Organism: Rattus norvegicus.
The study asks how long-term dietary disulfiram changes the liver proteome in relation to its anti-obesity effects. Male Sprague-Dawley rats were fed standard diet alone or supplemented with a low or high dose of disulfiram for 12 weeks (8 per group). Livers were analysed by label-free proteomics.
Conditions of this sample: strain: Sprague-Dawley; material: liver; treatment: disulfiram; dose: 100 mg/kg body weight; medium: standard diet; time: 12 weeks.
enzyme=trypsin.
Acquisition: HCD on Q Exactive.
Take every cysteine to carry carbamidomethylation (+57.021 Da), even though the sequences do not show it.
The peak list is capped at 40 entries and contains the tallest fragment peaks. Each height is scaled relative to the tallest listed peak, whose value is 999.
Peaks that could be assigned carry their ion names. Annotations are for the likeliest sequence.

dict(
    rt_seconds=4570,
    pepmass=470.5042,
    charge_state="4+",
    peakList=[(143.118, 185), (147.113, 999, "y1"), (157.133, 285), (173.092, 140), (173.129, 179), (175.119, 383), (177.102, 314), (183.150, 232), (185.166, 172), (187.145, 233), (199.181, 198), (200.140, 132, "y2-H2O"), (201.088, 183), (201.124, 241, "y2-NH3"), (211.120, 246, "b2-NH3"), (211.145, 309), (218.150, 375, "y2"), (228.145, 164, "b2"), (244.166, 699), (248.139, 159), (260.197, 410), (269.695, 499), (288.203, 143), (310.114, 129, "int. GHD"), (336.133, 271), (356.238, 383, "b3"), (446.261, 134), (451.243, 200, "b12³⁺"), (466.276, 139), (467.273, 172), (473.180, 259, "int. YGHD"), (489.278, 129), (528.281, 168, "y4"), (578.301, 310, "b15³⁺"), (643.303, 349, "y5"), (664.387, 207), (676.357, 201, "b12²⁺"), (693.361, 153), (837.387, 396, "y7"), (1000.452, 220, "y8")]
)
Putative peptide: ARKPLEALYGHDYFAK (confidence 99%)
Formula: C88H131N23O23
Theoretical neutral mass: 1877.9788 Da
Error: +4.7 ppm
Explained intensity: 45%
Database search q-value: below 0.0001
Taxon: Rattus norvegicus
Residues whose order the peaks leave open: A1-R2, P4-L8, G10-H11, Y13-F14